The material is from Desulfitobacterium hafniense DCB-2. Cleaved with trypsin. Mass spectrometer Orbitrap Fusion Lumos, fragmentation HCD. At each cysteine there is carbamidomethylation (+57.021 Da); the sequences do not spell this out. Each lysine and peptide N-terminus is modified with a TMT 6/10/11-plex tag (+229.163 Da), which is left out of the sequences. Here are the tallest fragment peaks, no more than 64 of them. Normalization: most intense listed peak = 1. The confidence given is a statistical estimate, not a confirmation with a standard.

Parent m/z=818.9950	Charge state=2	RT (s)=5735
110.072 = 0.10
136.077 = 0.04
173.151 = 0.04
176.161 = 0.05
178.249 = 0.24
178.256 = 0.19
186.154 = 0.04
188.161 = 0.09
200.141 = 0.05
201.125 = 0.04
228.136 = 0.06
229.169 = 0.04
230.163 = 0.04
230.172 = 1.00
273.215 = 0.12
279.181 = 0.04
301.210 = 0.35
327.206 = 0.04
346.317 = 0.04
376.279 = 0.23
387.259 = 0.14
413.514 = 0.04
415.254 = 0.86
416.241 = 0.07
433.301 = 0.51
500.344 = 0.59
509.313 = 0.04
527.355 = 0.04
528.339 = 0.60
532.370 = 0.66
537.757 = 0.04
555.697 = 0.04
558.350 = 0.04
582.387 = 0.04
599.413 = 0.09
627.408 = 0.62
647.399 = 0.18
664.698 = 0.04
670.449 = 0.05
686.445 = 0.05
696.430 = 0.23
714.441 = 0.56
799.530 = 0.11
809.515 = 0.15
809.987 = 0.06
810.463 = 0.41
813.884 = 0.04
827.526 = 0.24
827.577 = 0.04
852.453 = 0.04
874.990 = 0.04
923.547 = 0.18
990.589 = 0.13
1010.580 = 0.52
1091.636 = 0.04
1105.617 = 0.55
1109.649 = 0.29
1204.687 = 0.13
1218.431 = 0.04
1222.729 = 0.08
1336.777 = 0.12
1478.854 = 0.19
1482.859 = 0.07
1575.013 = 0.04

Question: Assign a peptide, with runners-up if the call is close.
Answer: ANIVSIYDVGK
Est. probability: 0.99

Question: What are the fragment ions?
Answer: 230.172 intact tag | 415.254 b2+ | 532.370 y3+ | 627.408 b4+ | 528.339 b3+ | 500.344 a3+ | 714.441 b5+ | 1105.617 b8+ | 1010.580 y7+ | 433.301 y2+ | 810.463 y5+ | 301.210 b1+ | 1109.649 y8+ | 827.526 b6+ | 376.279 y1+ | 696.430 b5-H2O+ | 647.399 y4+ | 923.547 y6+ | 809.515 b6-H2O+ | 387.259 a2+ | 1204.687 b9+ | 990.589 b7+ | 273.215 a1+ | 1336.777 y10+ | 799.530 a6+ | 599.413 a4+ | 1222.729 y9+ | 809.987 prec-H2O++ | 228.136 internal NI | 200.141 internal NI-CO | 686.445 a5+ | 136.077 imm(Y) | 1091.636 y8-H2O+ | 201.125 internal SI | 327.206 internal NIV

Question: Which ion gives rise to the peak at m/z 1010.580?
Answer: The ion y7+ gives the peak at m/z 1010.580; it corresponds to the last 7 residues (SIYDVGK), charge 1+.

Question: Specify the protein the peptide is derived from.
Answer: non-specific serine/threonine protein kinase (Dhaf_3844, B8FS72), residues 67 to 77.

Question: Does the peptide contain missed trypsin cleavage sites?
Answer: Zero missed sites.

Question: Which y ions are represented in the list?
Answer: y1, y2, y3, y4, y5, y6, y7, y8, y9 and y10.